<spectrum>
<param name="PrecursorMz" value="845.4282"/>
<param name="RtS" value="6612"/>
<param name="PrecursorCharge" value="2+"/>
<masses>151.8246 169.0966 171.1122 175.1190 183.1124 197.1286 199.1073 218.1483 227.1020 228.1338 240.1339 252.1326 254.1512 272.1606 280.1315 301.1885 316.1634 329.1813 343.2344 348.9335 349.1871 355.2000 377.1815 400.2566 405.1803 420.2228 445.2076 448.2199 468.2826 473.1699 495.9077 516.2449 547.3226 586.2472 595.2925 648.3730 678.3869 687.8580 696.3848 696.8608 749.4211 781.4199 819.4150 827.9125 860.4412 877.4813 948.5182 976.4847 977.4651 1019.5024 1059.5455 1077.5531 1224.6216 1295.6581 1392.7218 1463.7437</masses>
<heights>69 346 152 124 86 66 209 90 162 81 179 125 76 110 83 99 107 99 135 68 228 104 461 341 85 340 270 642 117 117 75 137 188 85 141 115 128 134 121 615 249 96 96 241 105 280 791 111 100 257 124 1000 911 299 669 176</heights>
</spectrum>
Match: EPAPAFEAQTTFGPVK
P(correct): 99%
Calculated mass: 1688.8410 Da
Error: +0.5 ppm
Organism: Aquifex aeolicus
Measured neutral mass: 1688.842 Da
Cleavage: one end was not made by the enzyme
Explained peaks: PA internal (169.10); PV internal (197.13); a(2) (199.11); b(2) (227.10); APA internal (240.13); GPV internal (254.15); b(3)-18 (280.13); PAF internal (316.16); y(3) (343.23); b(4)-18 (377.18); y(4) (400.26); PAFE internal (445.21); b(5)-18 (448.22); PAFEA internal (516.24); y(5) (547.32); b(6)-18 (595.29); y(6) (648.37); y(13)-18^2+ (687.86); y(13)^2+ (696.86); y(7) (749.42); y(8)-17 (860.44); y(8) (877.48); y(9) (948.52); y(10)-18 (1059.55); y(10) (1077.55); y(11) (1224.62); y(12) (1295.66); y(13) (1392.72); y(14) (1463.74)

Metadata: Source organism: Aquifex aeolicus. The sample: strain: VF5; material: cells; medium: SME mineral medium with thiosulfate under H2/CO2; time: late exponential phase; extract: total protein extract (5% SDS), S-Trap digestion. Proteins were digested with trypsin. How were the spectra acquired? On Q Exactive, using HCD.